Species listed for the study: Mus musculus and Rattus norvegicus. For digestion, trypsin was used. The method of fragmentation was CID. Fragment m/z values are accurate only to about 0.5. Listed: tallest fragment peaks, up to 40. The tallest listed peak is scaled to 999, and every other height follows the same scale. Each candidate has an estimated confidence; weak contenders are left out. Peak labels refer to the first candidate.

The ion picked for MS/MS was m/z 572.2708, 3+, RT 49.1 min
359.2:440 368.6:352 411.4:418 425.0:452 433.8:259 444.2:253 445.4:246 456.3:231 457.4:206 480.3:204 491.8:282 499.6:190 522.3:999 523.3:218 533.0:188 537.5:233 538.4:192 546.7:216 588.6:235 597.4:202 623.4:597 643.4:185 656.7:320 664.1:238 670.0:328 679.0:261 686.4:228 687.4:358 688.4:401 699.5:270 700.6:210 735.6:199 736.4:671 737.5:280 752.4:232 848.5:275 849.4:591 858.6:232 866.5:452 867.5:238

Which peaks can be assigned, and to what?
| m/z | ion |
|---|---|
| 359.2 | y3 +LAR |
| 522.3 | y4 +Y |
| 623.4 | y5 +T |
| 752.4 | y6 +E |
| 866.5 | y7 +N |
| 433.8 | y7++ |
| 736.4 | b5 |
| 849.4 | b6 +I |
| 546.7 | b8++ +NE |
| 597.4 | b9++ +T |
| 679.0 | b10++ +Y |
| 735.6 | b11++ +L |
| 523.3 | y4 isotope |
| 737.5 | b5 isotope |
| 867.5 | y7 isotope |

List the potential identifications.
KTC[Carbamidomethyl]C[Carbamidomethyl]WINETYLAR
Certainty: firm

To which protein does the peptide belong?
Adenylate cyclase type 8 (Adcy8, P97490, Mus musculus), residues 771 to 783; number of other genes with the same peptide: 1.

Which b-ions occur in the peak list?
b5, b6, b8, b9, b10 and b11.